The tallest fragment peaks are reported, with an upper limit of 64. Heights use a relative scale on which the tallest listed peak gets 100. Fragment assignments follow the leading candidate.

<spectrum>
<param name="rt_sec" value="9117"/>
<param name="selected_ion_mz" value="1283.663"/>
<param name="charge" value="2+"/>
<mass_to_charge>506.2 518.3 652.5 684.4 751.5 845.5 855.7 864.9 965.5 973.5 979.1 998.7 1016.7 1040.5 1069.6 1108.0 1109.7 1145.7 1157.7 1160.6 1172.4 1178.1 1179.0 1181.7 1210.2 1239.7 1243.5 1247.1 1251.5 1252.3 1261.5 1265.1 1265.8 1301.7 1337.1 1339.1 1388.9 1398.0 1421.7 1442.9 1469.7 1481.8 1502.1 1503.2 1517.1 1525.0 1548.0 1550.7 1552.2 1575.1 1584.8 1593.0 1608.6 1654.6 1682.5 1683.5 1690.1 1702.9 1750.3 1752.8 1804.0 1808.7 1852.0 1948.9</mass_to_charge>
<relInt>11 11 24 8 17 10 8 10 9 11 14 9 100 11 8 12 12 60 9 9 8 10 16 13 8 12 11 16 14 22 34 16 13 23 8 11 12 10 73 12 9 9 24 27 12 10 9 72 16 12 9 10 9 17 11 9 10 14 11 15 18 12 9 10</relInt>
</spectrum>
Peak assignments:
y_8: 1016.7
y_9 +E: 1145.7
y_11 +GV: 1301.7
y_12 +S: 1388.9
y_13 +Q: 1517.1
y_15 +DA: 1702.9
b_7: 652.5
b_8 +V: 751.5
b_13: 1265.8
b_15 +GV: 1421.7
b_16 +E: 1550.7
y_8-H2O: 998.7
Sequence: (+26)-VLDGAVAVLDAQSGVEPQTETVWR
Match confidence: 0.40
Also possible: something else [0.60]

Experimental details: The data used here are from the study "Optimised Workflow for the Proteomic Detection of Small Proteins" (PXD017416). Taxonomy: Bacillus subtilis subsp. subtilis str. 168. The sample: strain: 168 trp+; material: cells; extract: trypsin digest; method: LTQ Orbitrap Elite, CID. The digestion used trypsin. Which fragmentation method? CID. Fragment masses are of low resolution, good to about 0.5 m/z.